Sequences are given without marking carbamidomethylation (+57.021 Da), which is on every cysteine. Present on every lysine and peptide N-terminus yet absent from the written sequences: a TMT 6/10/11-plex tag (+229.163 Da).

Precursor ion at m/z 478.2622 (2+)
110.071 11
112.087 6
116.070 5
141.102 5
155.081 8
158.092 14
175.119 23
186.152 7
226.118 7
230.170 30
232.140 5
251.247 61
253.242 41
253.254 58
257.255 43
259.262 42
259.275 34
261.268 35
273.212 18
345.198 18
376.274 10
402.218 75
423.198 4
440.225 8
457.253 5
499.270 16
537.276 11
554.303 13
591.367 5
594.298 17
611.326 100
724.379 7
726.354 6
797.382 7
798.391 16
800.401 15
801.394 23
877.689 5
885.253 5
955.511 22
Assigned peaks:
175.12	y1 +R
232.14	y2 +G
457.25	y4 +PQ
554.30	y5 +P
611.33	y6 +G
345.20	b1 +N[Deamidated]
402.22	b2 +G
499.27	b3 +P
724.38	b5 +PQ
158.09	y1-NH3
440.23	y4-NH3
537.28	y5-NH3
594.30	y6-NH3
955.51	prec
112.09	immonium R-NH3
230.17	whole tag
ID: N[Deamidated]GPPQGR
Posterior probability: 99%
Mods: deamidation on N1
Mass error: +1.3 ppm
Matched intensity: 44%
From protein: Heterogeneous nuclear ribonucleoprotein G (MGAL_10B022968, A0A8B6DM48)
Protein positions: 508-514
Species: Mytilus galloprovincialis

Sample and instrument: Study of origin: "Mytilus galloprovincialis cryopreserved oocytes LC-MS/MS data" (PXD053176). Sample organism: Mytilus galloprovincialis. Protein extraction, acetone precipitation, TCEP reduction, iodoacetamide alkylation, trypsin digestion, TMT10plex labelling, multiplexing and pre-fractionation into 8 fractions; LC-ESI-MS/MS on an LTQ Orbitrap Elite. Sample details: material: oocytes; multiplexed conditions: seawater control, DMSO 1.5 M, ethylene glycol 1.5 M, each cryoprotectant with flash freezing or monitored slow freezing; fraction: 1. The peptides come from proteins digested with trypsin. Instrument | LTQ Orbitrap Elite.